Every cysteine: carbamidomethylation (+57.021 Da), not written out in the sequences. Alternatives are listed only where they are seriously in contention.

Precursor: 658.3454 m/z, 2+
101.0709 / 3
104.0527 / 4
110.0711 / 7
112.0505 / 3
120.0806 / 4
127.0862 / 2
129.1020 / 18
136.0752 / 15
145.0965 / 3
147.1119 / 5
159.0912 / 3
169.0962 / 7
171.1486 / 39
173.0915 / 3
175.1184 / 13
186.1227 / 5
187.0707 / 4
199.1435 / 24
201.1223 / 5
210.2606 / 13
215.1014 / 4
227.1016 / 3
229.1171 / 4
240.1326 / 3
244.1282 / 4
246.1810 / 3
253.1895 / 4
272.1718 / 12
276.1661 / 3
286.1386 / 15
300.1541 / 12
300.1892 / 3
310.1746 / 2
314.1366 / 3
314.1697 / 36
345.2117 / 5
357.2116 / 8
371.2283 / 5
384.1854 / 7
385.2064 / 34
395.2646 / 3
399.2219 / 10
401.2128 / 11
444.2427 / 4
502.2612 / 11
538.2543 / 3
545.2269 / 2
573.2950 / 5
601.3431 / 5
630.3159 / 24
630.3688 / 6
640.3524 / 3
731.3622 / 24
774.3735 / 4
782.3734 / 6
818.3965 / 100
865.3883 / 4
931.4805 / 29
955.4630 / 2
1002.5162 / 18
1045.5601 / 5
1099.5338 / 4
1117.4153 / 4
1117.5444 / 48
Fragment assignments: 145.0965 (int. AT-CO) | 171.1486 (a2) | 173.0915 (int. AT) | 175.1184 (y1) | 187.0707 (int. DA) | 199.1435 (b2) | 201.1223 (int. IS) | 215.1014 (int. VD) | 227.1016 (int. PE) | 286.1386 (int. VDA) | 300.1541 (int. DAI) | 314.1697 (b3) | 357.2116 (a4) | 384.1854 (y3-NH3) | 385.2064 (b4) | 399.2219 (int. VDAI) | 401.2128 (y3) | 502.2612 (y4) | 573.2950 (y5) | 630.3159 (y6) | 731.3622 (y7) | 818.3965 (y8) | 931.4805 (y9) | 1002.5162 (y10) | 1099.5338 (y11-H2O) | 1117.5444 (y11)
Sequences that fit:
#1 VVDAISTGATPER 0.99
Modifications: none
Molecular formula: C55H94N16O21
Calculated mass: 1314.6779 Da
Precursor error: -1.3 ppm
Precursor neutral mass: 1314.676 Da
Residues the ladder does not order: P11-E12

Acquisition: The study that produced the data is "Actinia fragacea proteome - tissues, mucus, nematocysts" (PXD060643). Material from Actinia fragacea was analysed. Recorded for this sample: extract: SDT buffer protein extract, trypsin digest. The sample was digested using trypsin. What were the spectra measured on? Q Exactive HF.